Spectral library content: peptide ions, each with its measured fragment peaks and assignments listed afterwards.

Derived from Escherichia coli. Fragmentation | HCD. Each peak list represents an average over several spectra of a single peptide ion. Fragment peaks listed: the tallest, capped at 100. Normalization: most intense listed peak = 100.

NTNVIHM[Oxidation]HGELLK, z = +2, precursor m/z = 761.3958
101.588: 29 / 105.454: 24 / 147.113: 37 [y1] / 214.230: 22 / 216.098: 100 [b2] /
304.399: 98 / 304.441: 80 / 330.142: 26 [b3] / 422.928: 28 / 429.207: 48 [b4] /
543.260: 26 / 575.257: 34 [b10(2+)] / 599.797: 26 / 631.804: 38 [b11(2+)] / 729.391: 57 [precursor-CH4SO(2+)] /
752.870: 28 [precursor-NH3(2+)]
Posterior probability: 0.99

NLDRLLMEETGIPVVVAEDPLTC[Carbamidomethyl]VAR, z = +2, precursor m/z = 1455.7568
90.095: 6 / 90.713: 2 / 90.716: 4 / 101.071: 4 / 102.055: 2 [imm. E] /
110.071: 5 / 112.087: 3 [imm. R-NH3] / 115.086: 2 / 116.071: 2 / 120.081: 13 /
129.066: 2 / 129.102: 6 / 136.075: 8 / 137.116: 6 / 141.102: 2 /
143.118: 2 / 155.081: 2 / 155.127: 2 / 158.092: 3 [y1-NH3] / 159.091: 3 /
169.097: 3 / 169.133: 5 [int(PV-CO)] / 173.128: 4 / 175.118: 13 [y1] / 181.097: 1 /
183.112: 2 / 183.149: 8 / 185.092: 2 [int(DP-CO)] / 185.127: 5 / 187.107: 2 /
197.128: 7 [int(PV)] / 199.071: 1 / 199.107: 2 / 199.180: 2 [int(LL-CO)] / 200.102: 2 /
200.139: 4 [a2] / 201.086: 2 [int(AE)] / 201.123: 5 [int(LD-CO)] / 212.102: 2 / 213.086: 3 [int(DP)] /
215.138: 2 [int(LT)] / 216.097: 3 / 226.118: 3 / 227.102: 2 / 227.175: 2 [int(LL)] /
228.134: 5 [b2] / 229.118: 3 [int(LD)] / 230.113: 2 / 231.097: 2 [int(ET)] / 232.111: 2 /
235.107: 2 / 240.133: 2 / 242.149: 2 / 244.092: 2 / 246.156: 2 [y2] /
255.108: 2 / 262.085: 2 [int(TC[Carbamidomethyl])] / 268.165: 2 [int(GIP)] / 270.144: 2 / 284.123: 3 /
292.128: 2 / 294.180: 3 [int(PLT-H2O)] / 296.196: 4 [int(PVV)] / 297.155: 1 / 312.191: 3 [int(PLT)] /
326.170: 2 [int(DPL)] / 343.160: 2 [b3] / 345.223: 2 [y3] / 361.152: 2 [int(TC[Carbamidomethyl]V)] / 368.192: 3 /
381.212: 1 / 465.208: 2 / 468.244: 2 / 472.221: 3 [int(PLTC[Carbamidomethyl])] / 482.234: 4 [b4-NH3] /
499.262: 4 [b4] / 505.253: 2 [y4] / 567.322: 2 / 571.289: 2 [int(PLTC[Carbamidomethyl]V)] / 595.316: 4 [b5-NH3] /
606.300: 2 [y5] / 708.402: 2 [b6-NH3] / 725.429: 4 [b6] / 772.410: 3 / 798.427: 2 [y7-H2O] /
799.412: 5 [y7-NH3] / 816.437: 100 [y7] / 931.465: 3 [y8] / 957.514: 1 / 986.513: 2 /
1114.550: 2 [b9] / 1272.615: 2 [b11] / 1284.676: 3 [y23(2+)] / 1357.709: 3 [a12] / 1385.708: 3 [b12] /
1434.734: 2 / 1447.242: 3 [precursor-NH3(2+)] / 1525.800: 4 [y14] / 1753.916: 2 / 2095.065: 7 [b19]
Posterior probability: 0.99

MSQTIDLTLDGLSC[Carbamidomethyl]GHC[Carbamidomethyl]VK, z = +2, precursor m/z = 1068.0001
147.113: 7 [y1] / 187.144: 8 / 212.103: 17 [int(QT-H2O)] / 216.098: 17 [int(SQ)] / 219.079: 9 [b2] /
230.113: 12 [int(QT)] / 299.135: 29 [int(SQT-H2O)] / 301.784: 60 / 312.155: 5 / 317.145: 15 [int(SQT)] /
329.127: 30 [b3-H2O] / 347.138: 26 [b3] / 406.211: 30 [y3] / 412.219: 15 / 415.200: 5 /
425.238: 8 / 430.175: 79 [b4-H2O] / 448.186: 69 [b4] / 458.224: 8 [int(QTID)] / 527.246: 11 /
533.274: 13 [a5] / 543.262: 46 / 545.255: 9 / 561.269: 13 [b5] / 600.292: 23 [y5] /
658.286: 20 [b6-H2O] / 676.296: 28 [b6] / 760.323: 27 [y6] / 771.370: 9 [b7-H2O] / 789.379: 8 [b7] /
847.353: 61 [y7] / 872.418: 10 [b8-H2O] / 960.437: 11 [y8] / 1017.459: 100 [y9] / 1132.486: 79 [y10] /
1245.570: 68 [y11] / 1346.618: 97 [y12] / 1459.701: 43 [y13] / 1556.715: 13 [y14-H2O] / 1574.728: 99 [y14] /
1687.812: 25 [y15] / 1788.857: 16 [y16]
Posterior probability: 0.99